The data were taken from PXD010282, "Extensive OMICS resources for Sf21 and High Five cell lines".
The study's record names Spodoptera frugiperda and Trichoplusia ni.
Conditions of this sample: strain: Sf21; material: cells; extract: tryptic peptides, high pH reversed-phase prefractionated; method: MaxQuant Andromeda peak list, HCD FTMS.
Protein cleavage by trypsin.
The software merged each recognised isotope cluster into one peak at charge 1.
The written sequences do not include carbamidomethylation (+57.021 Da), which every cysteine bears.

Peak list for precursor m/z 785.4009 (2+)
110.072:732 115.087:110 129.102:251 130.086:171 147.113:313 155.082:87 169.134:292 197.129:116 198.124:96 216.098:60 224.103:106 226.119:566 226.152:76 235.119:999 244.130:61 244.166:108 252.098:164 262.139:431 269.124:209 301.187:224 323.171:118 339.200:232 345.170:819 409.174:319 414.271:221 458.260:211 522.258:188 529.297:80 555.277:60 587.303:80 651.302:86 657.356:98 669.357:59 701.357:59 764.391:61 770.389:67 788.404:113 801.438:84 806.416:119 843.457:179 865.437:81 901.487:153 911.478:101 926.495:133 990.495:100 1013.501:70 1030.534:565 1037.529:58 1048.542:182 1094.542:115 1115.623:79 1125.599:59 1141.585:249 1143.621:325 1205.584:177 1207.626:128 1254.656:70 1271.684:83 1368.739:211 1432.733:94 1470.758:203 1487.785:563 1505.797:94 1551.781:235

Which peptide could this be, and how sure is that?
HPQLTQTLEIM(ox)DK (0.99)

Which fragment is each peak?
147.11 y1
262.14 y2
409.17 y3
522.26 y4
651.30 y5
764.39 y6
865.44 y7
1094.54 y9
1207.63 y10
1432.73 y12
235.12 b2
806.42 b7
1048.54 b9
129.10 y1-H2O
130.09 y1-NH3
244.13 y2-H2O
458.26 y4-CH4SO
587.30 y5-CH4SO
801.44 y7-CH4SO
1271.68 y11-CH4SO
1368.74 y12-CH4SO
345.17 b3-H2O
788.40 b7-H2O
901.49 b8-H2O
1030.53 b9-H2O
1143.62 b10-H2O
198.12 int PQ-CO
226.12 int PQ
339.20 int PQL
669.36 int PQLTQT
110.07 immonium H